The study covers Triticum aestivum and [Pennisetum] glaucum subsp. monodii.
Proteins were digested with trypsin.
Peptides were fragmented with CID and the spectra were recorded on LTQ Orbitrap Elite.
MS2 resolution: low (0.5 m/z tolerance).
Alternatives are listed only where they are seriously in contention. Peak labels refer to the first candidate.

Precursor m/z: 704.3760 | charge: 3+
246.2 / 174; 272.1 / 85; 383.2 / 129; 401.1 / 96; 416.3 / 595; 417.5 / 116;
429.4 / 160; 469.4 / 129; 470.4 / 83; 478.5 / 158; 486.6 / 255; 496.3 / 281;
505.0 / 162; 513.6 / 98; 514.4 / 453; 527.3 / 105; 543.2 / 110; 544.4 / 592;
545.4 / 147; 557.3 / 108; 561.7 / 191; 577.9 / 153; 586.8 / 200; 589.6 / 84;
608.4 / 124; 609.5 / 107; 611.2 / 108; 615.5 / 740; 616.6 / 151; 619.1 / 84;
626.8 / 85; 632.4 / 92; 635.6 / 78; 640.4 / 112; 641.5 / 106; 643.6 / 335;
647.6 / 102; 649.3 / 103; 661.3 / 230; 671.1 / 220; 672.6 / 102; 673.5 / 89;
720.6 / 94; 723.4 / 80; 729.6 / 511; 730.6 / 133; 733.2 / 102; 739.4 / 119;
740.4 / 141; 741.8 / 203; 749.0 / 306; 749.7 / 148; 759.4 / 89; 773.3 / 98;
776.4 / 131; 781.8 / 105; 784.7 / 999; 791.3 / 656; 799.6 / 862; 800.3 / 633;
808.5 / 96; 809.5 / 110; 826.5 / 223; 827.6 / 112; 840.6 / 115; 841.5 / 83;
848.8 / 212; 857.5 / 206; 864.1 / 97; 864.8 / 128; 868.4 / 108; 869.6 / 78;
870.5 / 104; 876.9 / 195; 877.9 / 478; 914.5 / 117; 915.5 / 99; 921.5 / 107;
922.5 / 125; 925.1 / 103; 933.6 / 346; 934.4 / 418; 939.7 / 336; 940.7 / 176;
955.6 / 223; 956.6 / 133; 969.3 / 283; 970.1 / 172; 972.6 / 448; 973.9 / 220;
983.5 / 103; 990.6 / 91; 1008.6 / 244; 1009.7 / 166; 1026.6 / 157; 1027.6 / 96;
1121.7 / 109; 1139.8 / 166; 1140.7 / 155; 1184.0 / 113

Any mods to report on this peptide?
None to report.

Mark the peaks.
246.2 = y2, 416.3 = y4, 544.4 = y5, 615.5 = y6, 729.6 = y7, 857.5 = y8, 972.6 = y9, 586.8 = y11 2+, 643.6 = y12 2+, 799.6 = y15 2+, 864.1 = y16 2+, 914.5 = y17 2+, 514.4 = b5, 826.5 = b8, 939.7 = b9, 1026.6 = b10, 1139.8 = b11, 749.0 = b14 2+, 784.7 = b15 2+, 933.6 = b18 2+, 969.3 = b19 2+, 955.6 = y9-NH3, 496.3 = b5-H2O, 808.5 = b8-H2O, 809.5 = b8-NH3, 1008.6 = b10-H2O, 1121.7 = b11-H2O, 417.5 = y4 M+1, 545.4 = y5 M+1, 616.6 = y6 M+1, 730.6 = y7 M+1, 827.6 = b8 M+1, 940.7 = b9 M+1, 956.6 = y9-NH3 M+1, 1009.7 = b10-H2O M+1, 1027.6 = b10 M+1

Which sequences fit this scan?
1) IGLTEPSQLSIDQNAQGLAR - 99%

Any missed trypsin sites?
Zero missed sites.